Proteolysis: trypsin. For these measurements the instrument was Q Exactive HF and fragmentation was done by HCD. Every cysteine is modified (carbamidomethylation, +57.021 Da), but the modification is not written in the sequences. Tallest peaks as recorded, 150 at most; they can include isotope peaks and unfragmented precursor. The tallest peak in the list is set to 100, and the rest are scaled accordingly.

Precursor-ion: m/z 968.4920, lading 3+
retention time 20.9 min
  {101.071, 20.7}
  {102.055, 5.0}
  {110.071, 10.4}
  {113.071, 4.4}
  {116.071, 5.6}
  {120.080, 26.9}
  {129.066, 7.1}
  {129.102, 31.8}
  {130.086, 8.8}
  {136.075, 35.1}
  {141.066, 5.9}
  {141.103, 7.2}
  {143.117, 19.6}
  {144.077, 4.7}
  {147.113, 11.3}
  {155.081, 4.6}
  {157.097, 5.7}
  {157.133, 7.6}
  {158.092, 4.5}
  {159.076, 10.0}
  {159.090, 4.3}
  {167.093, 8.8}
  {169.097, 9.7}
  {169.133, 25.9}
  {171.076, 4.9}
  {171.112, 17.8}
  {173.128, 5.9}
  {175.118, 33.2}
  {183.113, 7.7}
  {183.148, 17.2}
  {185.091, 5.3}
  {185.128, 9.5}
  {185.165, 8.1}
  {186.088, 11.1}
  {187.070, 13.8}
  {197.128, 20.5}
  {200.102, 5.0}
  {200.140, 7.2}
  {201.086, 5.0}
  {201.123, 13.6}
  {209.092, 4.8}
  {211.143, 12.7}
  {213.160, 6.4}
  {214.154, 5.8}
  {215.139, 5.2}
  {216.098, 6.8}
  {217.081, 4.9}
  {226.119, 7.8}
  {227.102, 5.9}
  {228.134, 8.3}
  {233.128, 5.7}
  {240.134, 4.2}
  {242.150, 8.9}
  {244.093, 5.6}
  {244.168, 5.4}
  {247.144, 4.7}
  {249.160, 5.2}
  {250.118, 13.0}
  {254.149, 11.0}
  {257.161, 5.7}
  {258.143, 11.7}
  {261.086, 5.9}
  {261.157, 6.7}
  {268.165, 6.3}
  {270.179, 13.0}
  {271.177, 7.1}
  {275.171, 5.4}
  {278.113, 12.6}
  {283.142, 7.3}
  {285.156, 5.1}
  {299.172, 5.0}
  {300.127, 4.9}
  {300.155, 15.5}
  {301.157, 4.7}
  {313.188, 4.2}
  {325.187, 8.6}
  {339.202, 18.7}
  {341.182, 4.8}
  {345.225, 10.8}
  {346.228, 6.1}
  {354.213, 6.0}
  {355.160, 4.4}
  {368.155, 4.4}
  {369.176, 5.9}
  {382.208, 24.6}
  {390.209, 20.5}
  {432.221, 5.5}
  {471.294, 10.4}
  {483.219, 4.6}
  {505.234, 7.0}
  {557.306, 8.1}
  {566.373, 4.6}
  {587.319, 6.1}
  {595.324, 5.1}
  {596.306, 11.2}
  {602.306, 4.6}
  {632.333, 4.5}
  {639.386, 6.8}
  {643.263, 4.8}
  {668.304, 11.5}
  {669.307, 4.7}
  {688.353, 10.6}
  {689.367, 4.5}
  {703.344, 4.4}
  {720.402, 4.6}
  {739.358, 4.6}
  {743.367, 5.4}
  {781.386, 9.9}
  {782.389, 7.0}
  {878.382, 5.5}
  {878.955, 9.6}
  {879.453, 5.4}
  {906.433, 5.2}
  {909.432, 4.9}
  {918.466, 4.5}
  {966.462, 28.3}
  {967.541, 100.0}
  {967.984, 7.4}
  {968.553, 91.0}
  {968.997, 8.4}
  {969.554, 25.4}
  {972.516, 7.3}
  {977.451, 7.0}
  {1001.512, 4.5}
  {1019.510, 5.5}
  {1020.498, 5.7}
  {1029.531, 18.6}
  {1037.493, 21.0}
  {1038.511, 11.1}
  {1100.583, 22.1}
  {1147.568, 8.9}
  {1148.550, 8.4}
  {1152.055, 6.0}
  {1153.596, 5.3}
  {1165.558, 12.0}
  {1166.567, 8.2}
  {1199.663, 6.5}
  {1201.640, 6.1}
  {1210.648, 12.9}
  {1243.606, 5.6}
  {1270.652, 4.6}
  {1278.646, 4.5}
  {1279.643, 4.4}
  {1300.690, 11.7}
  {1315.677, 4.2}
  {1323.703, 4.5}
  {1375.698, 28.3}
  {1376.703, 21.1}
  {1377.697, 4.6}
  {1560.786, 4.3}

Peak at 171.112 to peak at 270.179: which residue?
The gap equals 99.067 and corresponds to valine (V), which has a residue mass of 99.068.

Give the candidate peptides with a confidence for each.
VAVFSTGDELQPVGQPLQAGQIYDTNR (99%)

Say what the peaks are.
101.071	immonium Q
102.055	immonium E
120.080	immonium F
136.075	immonium Y
143.117	a2
158.092	y1-NH3
171.112	b2
175.118	y1
254.149	internal-PVG
270.179	b3
283.142	internal-GQP
285.156	internal-VGQ
299.172	internal-GQI
313.188	internal-LQA
325.187	internal-QPV
339.202	internal-LQP
382.208	internal-QPVG
390.209	y3
505.234	y4
587.319	b6-H2O
668.304	y5
669.307	y5 isotope
688.353	y12++
743.367	y13-H2O++
781.386	y6
782.389	y6 isotope
878.955	y16++
879.453	y16++ isotope
906.433	b9
909.432	y7
966.462	y8
1001.512	b10-H2O
1019.510	b10
1037.493	y9
1147.568	b11
1148.550	y10-NH3
1165.558	y10
1166.567	y10 isotope
1278.646	y11
1279.643	y11 isotope
1375.698	y12
1376.703	y12 isotope
1377.697	y12 2nd isotope
1560.786	y14

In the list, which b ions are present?
b2, b3, b9, b10 and b11.